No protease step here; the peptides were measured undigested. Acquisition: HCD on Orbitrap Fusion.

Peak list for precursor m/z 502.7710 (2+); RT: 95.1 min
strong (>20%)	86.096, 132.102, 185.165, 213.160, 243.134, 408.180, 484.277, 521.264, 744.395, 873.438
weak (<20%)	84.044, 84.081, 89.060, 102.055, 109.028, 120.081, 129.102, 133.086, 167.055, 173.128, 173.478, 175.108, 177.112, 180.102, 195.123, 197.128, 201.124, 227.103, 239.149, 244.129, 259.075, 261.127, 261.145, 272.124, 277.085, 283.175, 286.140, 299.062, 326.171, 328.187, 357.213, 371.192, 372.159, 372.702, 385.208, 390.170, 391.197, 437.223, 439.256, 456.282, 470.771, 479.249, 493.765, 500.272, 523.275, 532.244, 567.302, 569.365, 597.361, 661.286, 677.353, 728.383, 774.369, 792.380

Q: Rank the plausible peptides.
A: VLDGVLM(ox)EL, probability 0.99

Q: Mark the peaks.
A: 86.096 -> imm. L/I, 185.165 -> a2, 873.438 -> b8, 132.102 -> y1, 521.264 -> y4, 243.134 -> y2-H2O, 408.180 -> y3, 484.277 -> b5, 213.160 -> b2, 744.395 -> b7, 792.380 -> y7, 272.124 -> int DGV, 390.170 -> y3-H2O, 385.208 -> b4, 597.361 -> b6, 261.127 -> int LM(ox), 277.085 -> int M(ox)E, 261.145 -> y2, 84.044 -> imm. E-H2O, 456.282 -> a5, 102.055 -> imm. E, 328.187 -> b3, 728.383 -> y7-CH4SO, 774.369 -> y7-H2O, 470.771 -> parent-CH4SO^2, 493.765 -> parent-H2O^2, 259.075 -> int M(ox)E-H2O, 286.140 -> int LDG, 357.213 -> a4, 677.353 -> y6, 569.365 -> a6